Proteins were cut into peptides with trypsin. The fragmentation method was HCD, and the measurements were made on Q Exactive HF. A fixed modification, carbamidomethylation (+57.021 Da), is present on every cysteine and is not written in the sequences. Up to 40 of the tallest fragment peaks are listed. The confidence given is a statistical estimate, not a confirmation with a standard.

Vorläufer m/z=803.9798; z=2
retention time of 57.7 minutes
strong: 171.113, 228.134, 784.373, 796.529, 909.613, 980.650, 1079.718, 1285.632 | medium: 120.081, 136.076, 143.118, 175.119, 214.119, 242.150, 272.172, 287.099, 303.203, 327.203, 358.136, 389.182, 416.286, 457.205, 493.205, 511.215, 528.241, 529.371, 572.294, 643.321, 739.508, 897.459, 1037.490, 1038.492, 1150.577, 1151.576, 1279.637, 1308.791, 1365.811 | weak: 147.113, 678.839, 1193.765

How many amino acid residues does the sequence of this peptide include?
It contains 17 residues.

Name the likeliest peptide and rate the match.
VAAGN(+0.98)NVAIGPILLGVK (high) / VAAGNN(+0.98)VAIGPILLGVK (very low)
Positional isomers that this scan does not fully resolve.

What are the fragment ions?
143.118 -> a2; 147.113 -> y1; 171.113 -> b2; 214.119 -> NV internal; 242.150 -> b3; 287.099 -> GN(+0.98)N internal; 303.203 -> y3; 358.136 -> AGN(+0.98)N internal; 416.286 -> y4; 511.215 -> b6-NH3; 528.241 -> b6; 529.371 -> y5; 739.508 -> y7; 796.529 -> y8; 909.613 -> y9; 980.650 -> y10; 1079.718 -> y11; 1193.765 -> y12; 1308.791 -> y13; 1365.811 -> y14

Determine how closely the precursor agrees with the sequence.
The theoretical m/z is 803.9800, which gives an error of -0.2 ppm.

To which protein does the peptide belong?
Malic enzyme (NAD-binding) (maeA, Q0K6Z3), residues 728 to 744.

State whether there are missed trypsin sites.
Missed cleavages: none.